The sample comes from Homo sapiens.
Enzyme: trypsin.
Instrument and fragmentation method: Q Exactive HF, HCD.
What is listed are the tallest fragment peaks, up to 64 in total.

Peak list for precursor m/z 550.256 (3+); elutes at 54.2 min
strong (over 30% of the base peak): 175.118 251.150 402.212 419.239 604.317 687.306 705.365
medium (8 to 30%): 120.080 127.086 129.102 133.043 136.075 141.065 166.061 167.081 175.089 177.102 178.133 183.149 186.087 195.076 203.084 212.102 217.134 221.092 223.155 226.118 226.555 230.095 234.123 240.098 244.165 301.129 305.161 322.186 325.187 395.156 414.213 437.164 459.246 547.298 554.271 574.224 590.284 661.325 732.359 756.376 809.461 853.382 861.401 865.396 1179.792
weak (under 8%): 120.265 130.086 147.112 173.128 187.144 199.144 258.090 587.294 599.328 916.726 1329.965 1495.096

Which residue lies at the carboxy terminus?
Arginine, written R.

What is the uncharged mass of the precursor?
Take the m/z, subtract 1.00728, multiply what remains by 3, and you get 1647.746 Da.

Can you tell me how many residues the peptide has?
The peptide has 14 residues.

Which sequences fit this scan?
LHYGTDPC(cam)TGQPFR
Posterior probability: 0.99
Also possible: none

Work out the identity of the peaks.
175.118 = y1, 322.186 = y2, 419.239 = y3, 547.298 = y4, 604.317 = y5, 705.365 = y6, 865.396 = y7, 251.150 = b2, 414.213 = b3, 687.306 = b6, 305.161 = y2-NH3, 402.212 = y3-NH3, 587.294 = y5-NH3, 554.271 = b5-H2O, 223.155 = a2, 186.087 = GQ internal, 221.092 = YG internal, 226.118 = QP internal, 230.095 = PC(cam)-CO internal, 258.090 = PC(cam) internal, 301.129 = HY internal, 437.164 = YGTD internal, 120.080 = imm. F, 133.043 = imm. C(cam), 136.075 = imm. Y

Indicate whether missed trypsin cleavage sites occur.
There are none.

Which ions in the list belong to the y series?
y1, y2, y3, y4, y5, y6 and y7.

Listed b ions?
b2, b3 and b6.

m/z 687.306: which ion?
The ion b6 gives the peak at m/z 687.306; it corresponds to the first 6 residues (LHYGTD), charge 1+.